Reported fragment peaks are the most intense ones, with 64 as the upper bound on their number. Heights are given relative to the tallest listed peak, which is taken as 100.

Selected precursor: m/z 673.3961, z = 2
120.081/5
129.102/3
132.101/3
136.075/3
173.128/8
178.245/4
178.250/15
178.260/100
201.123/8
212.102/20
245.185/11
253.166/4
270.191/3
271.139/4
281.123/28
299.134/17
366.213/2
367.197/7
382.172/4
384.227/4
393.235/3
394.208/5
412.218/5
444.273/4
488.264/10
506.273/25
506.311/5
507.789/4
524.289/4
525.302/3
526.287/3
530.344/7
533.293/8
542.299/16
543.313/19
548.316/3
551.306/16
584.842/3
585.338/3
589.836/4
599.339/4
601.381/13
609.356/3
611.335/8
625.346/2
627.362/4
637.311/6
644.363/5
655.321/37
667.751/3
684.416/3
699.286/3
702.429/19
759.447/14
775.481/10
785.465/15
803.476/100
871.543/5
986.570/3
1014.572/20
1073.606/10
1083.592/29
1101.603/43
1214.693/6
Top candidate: LRFLATTPNSLL
Reliability: confident, 99%
PTMs: none
Monoisotopic mass: 1344.7765 Da
Mass error: +0.8 ppm
Intensity explained: 60%
Bond coverage: 8 of 11
From protein: Fibronectin (FN1, P02751)
Protein positions: 2000-2011
Neutral mass: 1344.778 Da
Peak labels: 132.101 = y1, 245.185 = y2, 543.313 = y5, 644.363 = y6, 270.191 = b2, 530.344 = b4, 601.381 = b5, 702.429 = b6, 803.476 = b7, 1014.572 = b9, 507.789 = b9^2, 1101.603 = b10, 551.306 = b10^2, 1214.693 = b11, 525.302 = y5-18, 526.287 = y5-17, 253.166 = b2-17, 684.416 = b6-18, 785.465 = b7-18, 393.235 = b7-18^2, 1083.592 = b10-18, 542.299 = b10-18^2, 599.339 = b11-17^2, 775.481 = a7, 986.570 = a9, 1073.606 = a10, 173.128 = internal SL-28, 201.123 = internal SL, 212.102 = internal PN, 281.123 = internal PNS-18, 299.134 = internal PNS, 412.218 = internal PNSL, 120.081 = Imm-F

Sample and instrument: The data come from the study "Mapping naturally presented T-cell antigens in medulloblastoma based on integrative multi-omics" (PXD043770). Biological source: Homo sapiens. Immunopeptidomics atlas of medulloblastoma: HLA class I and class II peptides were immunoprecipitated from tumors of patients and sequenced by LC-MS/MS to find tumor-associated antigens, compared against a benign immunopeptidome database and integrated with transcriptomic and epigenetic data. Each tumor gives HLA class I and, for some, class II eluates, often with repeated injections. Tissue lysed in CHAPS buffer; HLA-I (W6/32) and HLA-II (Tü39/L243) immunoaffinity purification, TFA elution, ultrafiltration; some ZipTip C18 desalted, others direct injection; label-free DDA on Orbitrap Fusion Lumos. Sample conditions: material: brain tumor tissue; clinical group: medulloblastoma; extract: HLA class II immunoprecipitation (Tü39 and L243). Note that the peptides were measured with no protease digestion. How were the spectra acquired? On Orbitrap Fusion Lumos, using HCD.